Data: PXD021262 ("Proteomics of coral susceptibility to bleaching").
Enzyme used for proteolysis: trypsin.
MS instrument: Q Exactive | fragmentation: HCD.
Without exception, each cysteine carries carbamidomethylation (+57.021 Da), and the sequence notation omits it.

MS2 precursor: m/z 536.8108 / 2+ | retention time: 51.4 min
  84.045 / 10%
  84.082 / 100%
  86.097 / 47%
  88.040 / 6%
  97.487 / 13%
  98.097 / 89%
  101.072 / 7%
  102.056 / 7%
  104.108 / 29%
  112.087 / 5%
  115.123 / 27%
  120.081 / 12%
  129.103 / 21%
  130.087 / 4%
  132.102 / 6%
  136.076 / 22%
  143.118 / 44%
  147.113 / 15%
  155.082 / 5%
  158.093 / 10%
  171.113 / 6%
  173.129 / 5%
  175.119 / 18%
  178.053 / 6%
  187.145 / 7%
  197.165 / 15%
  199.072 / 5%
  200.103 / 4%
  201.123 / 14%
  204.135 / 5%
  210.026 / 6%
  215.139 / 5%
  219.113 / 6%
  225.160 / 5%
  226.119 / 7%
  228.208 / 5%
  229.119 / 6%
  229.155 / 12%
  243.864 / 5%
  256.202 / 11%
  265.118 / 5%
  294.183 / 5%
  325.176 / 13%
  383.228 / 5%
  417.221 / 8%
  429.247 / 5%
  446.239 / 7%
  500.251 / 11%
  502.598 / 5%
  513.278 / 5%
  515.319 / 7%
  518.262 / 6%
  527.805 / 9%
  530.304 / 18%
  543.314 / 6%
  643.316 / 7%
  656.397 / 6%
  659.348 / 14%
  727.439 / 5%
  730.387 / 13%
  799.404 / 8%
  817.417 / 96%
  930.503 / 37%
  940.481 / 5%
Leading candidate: K(me)LSAELANGR (prob. 75%); K(me)LSAEIANGR (prob. 15%)
Leucine and isoleucine cannot be told apart here.
Neutral mass: 1071.607 Da
What each peak is, assuming the first:
- 175.119: y1
- 417.221: y4
- 530.304: y5
- 659.348: y6
- 730.387: y7
- 817.417: y8
- 930.503: y9
- 256.202: b2
- 543.314: b5
- 656.397: b6
- 727.439: b7
- 158.093: y1-NH3
- 513.278: y5-NH3
- 799.404: y8-H2O
- 115.123: a1
- 228.208: a2
- 515.319: a5
- 527.805: precursor-H2O(2+)
- 84.045: imm E-H2O
- 86.097: imm L/I
- 102.056: imm E
- 112.087: imm R-NH3